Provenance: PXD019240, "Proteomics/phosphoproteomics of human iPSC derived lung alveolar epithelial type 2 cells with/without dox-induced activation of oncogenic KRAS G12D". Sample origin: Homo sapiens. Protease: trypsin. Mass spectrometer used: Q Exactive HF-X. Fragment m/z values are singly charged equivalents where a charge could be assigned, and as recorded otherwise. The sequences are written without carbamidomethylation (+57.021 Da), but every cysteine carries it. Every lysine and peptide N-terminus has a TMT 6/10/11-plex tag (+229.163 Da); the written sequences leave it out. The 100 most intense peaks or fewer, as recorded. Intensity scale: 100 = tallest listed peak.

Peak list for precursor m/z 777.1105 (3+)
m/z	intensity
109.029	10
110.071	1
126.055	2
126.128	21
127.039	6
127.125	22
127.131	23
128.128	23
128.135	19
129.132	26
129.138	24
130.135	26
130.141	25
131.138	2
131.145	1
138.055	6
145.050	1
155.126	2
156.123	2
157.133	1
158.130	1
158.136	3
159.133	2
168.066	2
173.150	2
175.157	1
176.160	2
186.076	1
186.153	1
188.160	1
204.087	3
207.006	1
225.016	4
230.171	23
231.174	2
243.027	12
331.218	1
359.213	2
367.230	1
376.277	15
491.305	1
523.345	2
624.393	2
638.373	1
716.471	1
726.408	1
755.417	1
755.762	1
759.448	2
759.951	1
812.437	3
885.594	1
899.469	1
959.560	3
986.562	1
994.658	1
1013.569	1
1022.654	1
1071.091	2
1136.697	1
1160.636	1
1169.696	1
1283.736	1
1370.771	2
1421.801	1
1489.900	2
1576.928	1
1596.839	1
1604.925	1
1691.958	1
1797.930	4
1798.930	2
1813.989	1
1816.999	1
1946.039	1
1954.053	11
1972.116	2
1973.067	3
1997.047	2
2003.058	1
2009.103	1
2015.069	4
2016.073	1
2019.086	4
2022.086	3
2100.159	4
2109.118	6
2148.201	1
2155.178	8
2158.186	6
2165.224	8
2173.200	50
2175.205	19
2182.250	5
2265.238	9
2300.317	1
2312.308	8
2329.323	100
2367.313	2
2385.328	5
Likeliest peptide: EKNESNKSSFDK [fairly confident]
Modifications: only the fixed ones; Explained intensity: 61%; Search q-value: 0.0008; Protein: FACT complex subunit SPT16 (SUPT16H, Q9Y5B9); Residues: 109-120; Protein's organism: Homo sapiens; Precursor neutral mass: 2328.310 Da
Marked peaks: precursor at 2329.323, reporter at 130.135, reporter at 129.132, reporter at 130.141, reporter at 129.138, reporter at 128.128, reporter at 127.131, cleaved tag at 230.171, reporter at 127.125, reporter at 126.128, reporter at 128.135, y1 at 376.277, b11 at 1954.053, y5 at 812.437, b4 at 959.560, y8 at 1370.771, cleaved tag isotope at 231.174, b7++ at 759.448, reporter at 131.138, b1 at 359.213, b7++ isotope at 759.951, reporter at 131.145, y3 at 638.373, y2 at 491.305, b6 at 1160.636, b8 at 1604.925, b9 at 1691.958, a8 at 1576.928, b2 at 716.471, a1 at 331.218, y6 at 1169.696, y10-NH3 at 1596.839, y7 at 1283.736